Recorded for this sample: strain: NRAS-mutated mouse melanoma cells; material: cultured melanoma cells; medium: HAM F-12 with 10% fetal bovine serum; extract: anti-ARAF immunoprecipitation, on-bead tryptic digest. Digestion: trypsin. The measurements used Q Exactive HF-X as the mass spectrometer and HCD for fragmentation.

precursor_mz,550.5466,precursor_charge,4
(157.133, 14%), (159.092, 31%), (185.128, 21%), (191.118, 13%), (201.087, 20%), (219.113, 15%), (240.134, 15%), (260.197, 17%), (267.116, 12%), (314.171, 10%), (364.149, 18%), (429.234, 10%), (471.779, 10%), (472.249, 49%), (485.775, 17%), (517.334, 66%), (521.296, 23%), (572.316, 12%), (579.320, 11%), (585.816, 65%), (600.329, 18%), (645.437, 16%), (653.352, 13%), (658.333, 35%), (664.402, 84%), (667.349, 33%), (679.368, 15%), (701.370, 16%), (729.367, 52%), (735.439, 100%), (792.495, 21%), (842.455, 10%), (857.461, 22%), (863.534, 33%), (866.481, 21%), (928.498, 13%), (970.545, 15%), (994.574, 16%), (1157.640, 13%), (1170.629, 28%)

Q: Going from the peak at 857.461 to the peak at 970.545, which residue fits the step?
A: Measured gap 113.084 versus residue mass 113.084: a match to leucine or isoleucine (L/I).

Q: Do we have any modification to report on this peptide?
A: No reportable modification.

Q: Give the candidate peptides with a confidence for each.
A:
1. KRTVDWALAEYMAFGSLLK	99%

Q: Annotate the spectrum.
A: 735.44 -> y7; 664.40 -> y6; 517.33 -> y5; 585.82 -> b10^2+; 472.25 -> internal RTVD; 667.35 -> b11^2+; 159.09 -> Imm-W; 1170.63 -> b10; 521.30 -> b9^2+; 857.46 -> b7; 185.13 -> internal AL; 866.48 -> y8; 201.09 -> internal AE; 364.15 -> internal AEY; 260.20 -> y2; 485.78 -> b8^2+; 970.55 -> b8; 219.11 -> internal AF; 157.13 -> internal AL-CO; 191.12 -> internal AF-CO; 429.23 -> b7^2+; 314.17 -> internal LAE

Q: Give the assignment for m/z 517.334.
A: The ion y5 gives the peak at m/z 517.334; it corresponds to the last 5 residues (GSLLK), charge 1+.

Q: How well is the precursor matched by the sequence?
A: Calculation gives m/z 550.5462, hence an error of +0.7 ppm.